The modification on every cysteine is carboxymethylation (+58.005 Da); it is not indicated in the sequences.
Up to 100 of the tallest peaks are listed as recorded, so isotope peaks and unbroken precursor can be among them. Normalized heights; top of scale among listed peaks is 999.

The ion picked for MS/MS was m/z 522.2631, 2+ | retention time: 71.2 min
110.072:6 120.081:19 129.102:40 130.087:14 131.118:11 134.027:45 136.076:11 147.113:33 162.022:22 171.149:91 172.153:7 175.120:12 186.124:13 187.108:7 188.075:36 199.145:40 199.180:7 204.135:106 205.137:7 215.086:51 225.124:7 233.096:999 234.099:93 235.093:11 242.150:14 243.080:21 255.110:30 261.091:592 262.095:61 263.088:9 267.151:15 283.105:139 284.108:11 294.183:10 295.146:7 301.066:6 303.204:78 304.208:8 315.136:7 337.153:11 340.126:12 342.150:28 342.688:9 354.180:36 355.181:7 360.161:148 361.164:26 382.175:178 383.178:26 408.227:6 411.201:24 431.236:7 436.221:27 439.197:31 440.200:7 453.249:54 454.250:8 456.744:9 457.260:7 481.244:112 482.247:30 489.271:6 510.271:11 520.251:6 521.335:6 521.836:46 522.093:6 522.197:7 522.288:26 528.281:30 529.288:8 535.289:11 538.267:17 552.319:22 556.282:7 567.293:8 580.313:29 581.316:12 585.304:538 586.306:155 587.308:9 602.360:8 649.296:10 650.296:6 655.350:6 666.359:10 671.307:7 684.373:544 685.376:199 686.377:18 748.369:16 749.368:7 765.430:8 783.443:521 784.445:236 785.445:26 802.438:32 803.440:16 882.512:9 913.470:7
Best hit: CVVVGD(-18.01)GAVGK
Match probability: 85%
Next best: none in contention
Modifications: dehydration on D6; Chemical formula: C44H74N12O15S; Mass error: -0.1 ppm; Bond coverage: 8 of 10; Residues the ladder does not order: D6-A8
Peaks accounted for:
129.102 y1-H2O
130.087 y1-NH3
134.027 a1
147.113 y1
171.149 int. VV-CO
172.153 int. VV-CO isotope
186.124 y2-H2O
187.108 y2-NH3
199.145 int. VV
204.135 y2
205.137 y2 isotope
233.096 a2
234.099 a2 isotope
243.080 b2-H2O
261.091 b2
262.095 b2 isotope
283.105 int. GD(-18.01)GA
284.108 int. GD(-18.01)GA isotope
303.204 y3
304.208 y3 isotope
342.150 b3-H2O
342.688 y8++
360.161 b3
361.164 b3 isotope
510.271 y6-H2O
528.281 y6
529.288 y6 isotope
567.293 y7-H2O
585.304 y7
586.306 y7 isotope
587.308 y7 2nd isotope
666.359 y8-H2O
684.373 y8
685.376 y8 isotope
686.377 y8 2nd isotope
765.430 y9-H2O
783.443 y9
784.445 y9 isotope
785.445 y9 2nd isotope
882.512 y10

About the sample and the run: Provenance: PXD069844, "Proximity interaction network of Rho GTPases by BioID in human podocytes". The sample derives from Homo sapiens. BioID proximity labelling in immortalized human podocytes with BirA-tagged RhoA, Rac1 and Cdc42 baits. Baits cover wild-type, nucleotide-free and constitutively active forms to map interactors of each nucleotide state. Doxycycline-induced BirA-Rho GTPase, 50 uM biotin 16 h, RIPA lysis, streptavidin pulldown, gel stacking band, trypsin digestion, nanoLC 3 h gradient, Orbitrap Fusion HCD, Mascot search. Experimental condition: material: immortalized podocytes, streptavidin pulldown; treatment: BioID bait Rac1; genotype: wild type. The peptides come from proteins digested with trypsin. Tandem mass spectra were obtained on Orbitrap Fusion.